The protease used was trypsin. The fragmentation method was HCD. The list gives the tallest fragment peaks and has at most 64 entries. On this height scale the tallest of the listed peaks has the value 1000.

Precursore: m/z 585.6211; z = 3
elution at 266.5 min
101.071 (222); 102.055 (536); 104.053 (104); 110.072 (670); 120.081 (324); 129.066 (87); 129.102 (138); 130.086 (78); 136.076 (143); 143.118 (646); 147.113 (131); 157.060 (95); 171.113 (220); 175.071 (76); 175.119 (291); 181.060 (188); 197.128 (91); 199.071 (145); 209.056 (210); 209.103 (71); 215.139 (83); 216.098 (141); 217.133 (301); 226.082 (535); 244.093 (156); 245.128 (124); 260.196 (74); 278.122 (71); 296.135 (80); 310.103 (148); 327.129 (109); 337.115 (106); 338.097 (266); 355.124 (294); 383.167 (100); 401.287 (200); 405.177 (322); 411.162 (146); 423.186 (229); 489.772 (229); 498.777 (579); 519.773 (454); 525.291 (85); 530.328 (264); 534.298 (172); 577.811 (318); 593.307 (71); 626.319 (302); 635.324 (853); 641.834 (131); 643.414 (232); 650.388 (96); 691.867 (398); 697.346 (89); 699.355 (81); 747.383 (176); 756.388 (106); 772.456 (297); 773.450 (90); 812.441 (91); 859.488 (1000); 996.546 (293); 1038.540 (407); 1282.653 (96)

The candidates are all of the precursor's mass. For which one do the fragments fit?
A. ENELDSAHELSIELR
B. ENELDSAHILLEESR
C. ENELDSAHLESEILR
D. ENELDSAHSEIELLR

Chosen: D (ENELDSAHSEIELLR). Matched b and y ion counts: 11 for A, 10 for B, 12 for C and 14 for D.

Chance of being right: 99%
Fragment ions: 859.49 [y7]; 635.32 [y11++]; 110.07 [immonium H]; 498.78 [y8++]; 102.06 [a1]; 226.08 [b2-H2O]; 691.87 [y12++]; 577.81 [y10++]; 626.32 [y11-H2O++]; 772.46 [y6]; 355.12 [b3-H2O]; 996.55 [y8]; 175.12 [y1]; 530.33 [y4]; 643.41 [y5]; 489.77 [y8-H2O++]; 401.29 [y3]; 747.38 [y13-H2O++]; 534.30 [y9++]; 244.09 [b2]; 411.16 [internal DSAH]; 216.10 [a2]; 756.39 [y13++]; 383.17 [internal SAHS]; 525.29 [y9-H2O++]; 296.14 [internal SAH]; 209.10 [internal AH]; 278.12 [internal SAH-H2O]